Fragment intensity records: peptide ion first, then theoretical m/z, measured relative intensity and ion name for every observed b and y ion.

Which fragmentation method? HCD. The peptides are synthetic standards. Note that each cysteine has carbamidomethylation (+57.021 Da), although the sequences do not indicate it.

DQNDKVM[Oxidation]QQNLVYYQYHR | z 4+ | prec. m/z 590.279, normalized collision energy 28
175.119 25 y1
238.124 2 y3++
244.093 64 b2
302.154 2 y4++
312.178 18 y2
383.685 24 y5++
424.184 7 b7++
465.217 52 y6++
473.163 5 b4
475.241 38 y3
488.214 14 b8++
514.751 37 y7++
553.596 7 y12+++
571.293 24 y8++
601.258 15 b5
603.300 55 y4
609.264 29 b10++
628.315 30 y9++
629.317 17 y14+++
665.806 32 b11++
667.660 14 y15+++
692.344 10 y10++
700.326 30 b6
705.674 48 y16+++
715.341 6 b12++
748.360 9 y17+++
756.373 10 y11++
766.363 65 y5
829.891 6 y12++
847.361 4 b7
879.425 4 y13++
929.426 100 y6
975.420 5 b8
1028.495 25 y7
1141.579 5 y8
1255.622 3 y9

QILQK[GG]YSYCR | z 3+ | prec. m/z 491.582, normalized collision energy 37
175.119 19 y1
242.150 13 b2
335.150 17 y2
355.234 7 b3
498.213 31 y3
585.245 100 y4
748.308 53 y5
990.446 9 y6

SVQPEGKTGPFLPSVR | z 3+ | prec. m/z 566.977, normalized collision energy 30
175.119 5 y1
187.108 25 b2
229.640 9 y4++
315.166 16 b3
361.219 3 y3
408.242 2 y7++
412.219 10 b4
458.272 47 y4
551.324 3 y10++
571.356 7 y5
579.835 15 y11++
644.356 7 y12++
692.883 100 y13++
713.372 3 b14++
756.912 1 y14++
815.477 10 y7
872.499 21 y8
973.547 22 y9
1158.663 4 y11

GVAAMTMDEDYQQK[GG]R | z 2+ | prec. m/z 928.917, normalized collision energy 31
157.097 34 b2
175.119 23 y1
228.134 100 b3
299.171 62 b4
417.257 17 y2
430.212 14 b5
531.260 11 b6
545.315 28 y3
662.300 4 b7
663.791 7 y9++
673.374 29 y4
714.315 11 y10++
779.835 10 y11++
815.353 6 y12++
836.437 67 y5
841.861 5 b14++
850.872 4 y13++
951.464 45 y6
1080.507 53 y7
1195.534 92 y8
1326.574 71 y9
1427.622 94 y10
1558.662 32 y11
1629.700 8 y12
1700.737 4 y13

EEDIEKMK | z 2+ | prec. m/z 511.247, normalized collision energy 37
147.113 72 y1
259.092 10 b2
278.153 66 y2
324.691 11 y5++
374.119 6 b3
382.205 12 y6++
406.248 53 y3
535.291 100 y4
648.375 34 y5
763.402 84 y6
892.444 10 y7

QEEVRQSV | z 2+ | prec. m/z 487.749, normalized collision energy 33
118.086 19 y1
205.118 21 y2
258.108 9 b2
333.177 3 y3
385.693 3 b6++
387.151 4 b3
429.209 68 b7++
489.278 71 y4
588.346 58 y5
642.321 10 b5
717.389 100 y6
770.379 1 b6
846.432 28 y7
857.411 3 b7

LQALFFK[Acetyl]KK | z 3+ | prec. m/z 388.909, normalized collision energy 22
147.113 2 y1
242.150 12 b2
275.208 1 y2
296.694 1 y4++
313.187 3 b3
370.229 13 y5++
426.771 9 y6++
445.313 4 y3
462.289 100 y7++
526.319 44 y8++
592.382 9 y4
739.450 13 y5
852.534 3 y6

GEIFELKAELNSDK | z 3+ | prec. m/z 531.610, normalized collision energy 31
147.113 7 y1
187.071 26 b2
262.140 2 y2
300.155 6 b3
349.172 3 y3
452.740 9 y8++
463.215 4 y4
509.282 19 y9++
565.808 2 b10++
573.804 20 y10++
576.299 6 y5
647.338 100 y11++
703.880 55 y12++
705.341 7 y6
776.378 26 y7
904.473 11 y8
1017.557 8 y9
1146.600 4 y10